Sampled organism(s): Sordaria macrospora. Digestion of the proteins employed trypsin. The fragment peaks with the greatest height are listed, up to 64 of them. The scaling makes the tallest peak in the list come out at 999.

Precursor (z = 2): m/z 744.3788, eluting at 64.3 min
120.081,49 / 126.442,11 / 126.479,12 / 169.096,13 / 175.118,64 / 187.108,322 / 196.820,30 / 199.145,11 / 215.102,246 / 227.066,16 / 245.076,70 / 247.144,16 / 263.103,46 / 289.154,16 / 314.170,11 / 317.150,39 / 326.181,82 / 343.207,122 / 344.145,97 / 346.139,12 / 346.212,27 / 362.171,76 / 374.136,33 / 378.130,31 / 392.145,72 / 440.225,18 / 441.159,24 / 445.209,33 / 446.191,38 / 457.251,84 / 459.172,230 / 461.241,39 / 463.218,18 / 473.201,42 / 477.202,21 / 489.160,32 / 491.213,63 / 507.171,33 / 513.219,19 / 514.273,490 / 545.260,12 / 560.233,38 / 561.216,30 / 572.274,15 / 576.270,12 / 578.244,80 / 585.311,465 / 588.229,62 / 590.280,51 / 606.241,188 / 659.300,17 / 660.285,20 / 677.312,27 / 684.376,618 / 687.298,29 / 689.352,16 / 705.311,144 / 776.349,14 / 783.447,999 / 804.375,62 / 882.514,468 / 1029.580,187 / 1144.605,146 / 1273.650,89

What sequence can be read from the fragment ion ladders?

The precursor, m/z 744.3788 with charge state 2+, has neutral mass 1486.743 Da.

y series read C-terminus first; origin at water plus a proton (19.018):
y1 175.118: +156.100 = R
y3 343.207: +168.089 = a gap (could be A + P, in either order)
y4 457.251: +114.044 = N
y5 514.273: +57.022 = G
y6 585.311: +71.038 = A
y7 684.376: +99.065 = V
y8 783.447: +99.071 = V
y9 882.514: +99.067 = V
y10 1029.580: +147.066 = F
y11 1144.605: +115.025 = D
y12 1273.650: +129.045 = E
Mass difference, last y ion to MH+: 214.10 = a gap (could be D + V, in either order)

The b series goes from the N-terminus, and its starting value is a proton (1.007):
b2 215.102: +214.095 = a gap (could be D + V, in either order)
b3 344.145: +129.043 = E
b4 459.172: +115.027 = D
b5 606.241: +147.069 = F
b6 705.311: +99.070 = V
b7 804.375: +99.064 = V

These singly charged ions give only part of the sequence: (214.095 Da)EDFVVVAGN(168.089 Da)R.

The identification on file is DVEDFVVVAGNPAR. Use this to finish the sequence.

The gap of 214.095 is DV, calculated 214.095.
The gap of 168.089 is PA, calculated 168.090.
Whole peptide: calculated 1486.742 Da, measured 1486.743.

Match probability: 99%
Fragment annotation: y1 175.118; y3 343.207; y4 457.251; y5 514.273; y6 585.311; y7 684.376; y8 783.447; y9 882.514; y10 1029.580; y11 1144.605; y12 1273.650; b2 215.102; b3 344.145; b4 459.172; b5 606.241; b6 705.311; b7 804.375; y3-NH3 326.181; y4-NH3 440.225; b4-H2O 441.159; b5-H2O 588.229; b6-H2O 687.298; a2 187.108; a5 578.244; a6 677.312; int(PA) 169.096; int(VV) 199.145; int(ED-H2O) 227.066; int(ED) 245.076; int(FV) 247.144; int(DF) 263.103; int(FVV) 346.212; int(DFV) 362.171; int(EDF-H2O) 374.136; int(EDF) 392.145; int(DFVV) 461.241; int(VEDF) 491.213; immonium F 120.081